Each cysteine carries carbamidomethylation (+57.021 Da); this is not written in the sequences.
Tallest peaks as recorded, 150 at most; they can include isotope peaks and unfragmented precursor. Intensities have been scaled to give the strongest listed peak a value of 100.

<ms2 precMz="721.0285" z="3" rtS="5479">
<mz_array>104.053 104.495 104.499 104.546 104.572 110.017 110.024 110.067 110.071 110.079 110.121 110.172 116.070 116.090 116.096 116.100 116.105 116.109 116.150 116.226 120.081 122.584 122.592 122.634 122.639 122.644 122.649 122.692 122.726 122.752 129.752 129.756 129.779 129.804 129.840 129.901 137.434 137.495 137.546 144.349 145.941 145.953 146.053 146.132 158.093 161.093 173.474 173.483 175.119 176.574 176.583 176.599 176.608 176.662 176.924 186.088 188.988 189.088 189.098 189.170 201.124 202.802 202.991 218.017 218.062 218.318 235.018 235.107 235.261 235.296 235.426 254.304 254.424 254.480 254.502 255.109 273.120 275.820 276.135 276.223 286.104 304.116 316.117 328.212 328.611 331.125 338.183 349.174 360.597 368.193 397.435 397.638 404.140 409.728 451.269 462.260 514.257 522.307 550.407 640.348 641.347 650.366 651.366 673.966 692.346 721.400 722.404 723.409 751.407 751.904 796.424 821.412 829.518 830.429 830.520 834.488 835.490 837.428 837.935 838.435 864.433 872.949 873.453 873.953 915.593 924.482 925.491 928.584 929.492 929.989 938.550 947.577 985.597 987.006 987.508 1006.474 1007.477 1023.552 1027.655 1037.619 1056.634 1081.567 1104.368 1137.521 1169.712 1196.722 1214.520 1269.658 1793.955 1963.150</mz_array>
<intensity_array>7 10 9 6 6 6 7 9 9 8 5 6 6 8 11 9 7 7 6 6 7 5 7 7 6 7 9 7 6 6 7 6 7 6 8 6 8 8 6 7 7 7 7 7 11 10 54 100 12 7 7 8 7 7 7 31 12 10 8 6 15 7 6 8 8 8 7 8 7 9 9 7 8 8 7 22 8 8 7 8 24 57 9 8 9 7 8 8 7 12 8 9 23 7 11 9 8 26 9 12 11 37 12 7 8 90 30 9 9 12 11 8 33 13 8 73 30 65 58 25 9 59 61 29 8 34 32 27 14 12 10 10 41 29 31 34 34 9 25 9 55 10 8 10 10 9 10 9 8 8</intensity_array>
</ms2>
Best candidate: TSDIAGDGTTTATILAQAIYR, carrying a sodium ion in place of a proton (+21.982 Da) at an undetermined site - strong, 90%
Protein: Chaperonin GroEL (groEL, Q72AL6)
Protein's organism: Nitratidesulfovibrio vulgaris
Observed mass: 2160.064 Da
Assigned peaks:
158.093 → y1-NH3
161.093 → a2
175.119 → y1
189.088 → b2
286.104 → b3-H2O
304.116 → b3
338.183 → y2
451.269 → y3
522.307 → y4
650.366 → y5
651.366 → y5 iso1
834.488 → y7
835.490 → y7 iso1
837.428 → y16++
837.935 → y16++ iso1
838.435 → y16++ iso2
864.433 → y17-NH3++
872.949 → y17++
873.453 → y17++ iso1
873.953 → y17++ iso2
929.492 → y18++
929.989 → y18++ iso1
947.577 → y8
987.006 → y19++
987.508 → y19++ iso1
1214.520 → b13

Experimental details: This sample is of Nitratidesulfovibrio vulgaris str. Hildenborough origin. The sample: strain: Hildenborough DSM 644; material: whole cell pellet; treatment: no sulfamethoxazole; dose: 0 µM; medium: hydrogen, acetate, sulfate; time: day 31, late stationary phase; extract: tryptic digest of crude extract. The proteins underwent trypsin digestion. The fragmentation method was HCD, and the measurements were made on Orbitrap Fusion.